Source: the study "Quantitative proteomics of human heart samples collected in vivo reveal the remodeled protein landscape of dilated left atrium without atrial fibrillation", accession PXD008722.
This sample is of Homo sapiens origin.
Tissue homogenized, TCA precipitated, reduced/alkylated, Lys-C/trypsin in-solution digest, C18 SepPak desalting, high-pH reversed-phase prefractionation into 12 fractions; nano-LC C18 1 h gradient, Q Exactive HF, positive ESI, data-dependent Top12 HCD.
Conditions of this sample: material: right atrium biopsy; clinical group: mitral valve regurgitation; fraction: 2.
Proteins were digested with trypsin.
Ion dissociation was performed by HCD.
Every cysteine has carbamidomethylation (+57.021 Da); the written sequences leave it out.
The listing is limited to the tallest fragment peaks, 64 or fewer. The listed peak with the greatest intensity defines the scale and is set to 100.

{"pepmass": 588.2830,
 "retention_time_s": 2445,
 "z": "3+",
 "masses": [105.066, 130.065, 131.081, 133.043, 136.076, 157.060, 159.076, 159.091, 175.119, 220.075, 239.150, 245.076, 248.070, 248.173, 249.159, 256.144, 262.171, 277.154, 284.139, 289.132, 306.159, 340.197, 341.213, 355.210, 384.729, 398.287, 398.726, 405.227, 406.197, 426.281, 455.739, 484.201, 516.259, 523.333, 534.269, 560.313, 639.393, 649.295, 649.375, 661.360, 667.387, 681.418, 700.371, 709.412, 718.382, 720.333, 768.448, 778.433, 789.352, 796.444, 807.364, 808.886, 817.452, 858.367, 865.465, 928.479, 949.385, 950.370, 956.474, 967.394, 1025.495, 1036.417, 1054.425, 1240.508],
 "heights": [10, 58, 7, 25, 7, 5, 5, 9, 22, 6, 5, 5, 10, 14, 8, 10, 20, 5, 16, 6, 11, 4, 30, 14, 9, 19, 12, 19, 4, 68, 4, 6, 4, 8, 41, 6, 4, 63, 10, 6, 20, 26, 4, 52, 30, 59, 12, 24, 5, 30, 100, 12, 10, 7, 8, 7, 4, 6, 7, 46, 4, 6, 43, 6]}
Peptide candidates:
1. VRGLPWSCSADEVMR, probability 99%
Precursor error: -1.1 ppm | Share of listed intensity explained: 76% | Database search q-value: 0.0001 | Source protein: Heterogeneous nuclear ribonucleoprotein H2 (HNRNPH2, P55795) | Species: Homo sapiens
Ions assigned:
- 131.08: SA-CO internal
- 133.04: C(cam) immonium
- 159.08: SA internal
- 159.09: W immonium
- 175.12: y1
- 220.08: SC-CO internal
- 239.15: b2-NH3
- 245.08: DE internal
- 248.07: SC internal
- 256.14: PW-CO internal
- 262.17: b5²⁺
- 284.14: PW internal
- 289.13: y2-NH3
- 306.16: y2
- 355.21: b6²⁺
- 398.29: a4
- 398.73: b7²⁺
- 405.23: y3
- 426.28: b4
- 484.20: y8²⁺
- 516.26: y4-H2O
- 523.33: b5
- 534.27: y4
- 649.30: y5
- 681.42: a6
- 709.41: b6
- 720.33: y6
- 768.45: a7
- 778.43: b7-H2O
- 789.35: y7-H2O
- 796.44: b7
- 807.36: y7
- 928.48: a8
- 949.39: y8-H2O
- 950.37: y8-NH3
- 956.47: b8
- 967.39: y8
- 1025.50: b9-H2O
- 1036.42: y9-H2O
- 1054.43: y9
- 1240.51: y10
Looks chimeric with: IYELAAGGTAVGTGLNTR (3+), giving b2 277.15, b3 406.20, y5 560.31, y6 661.36, y7 718.38, y8 817.45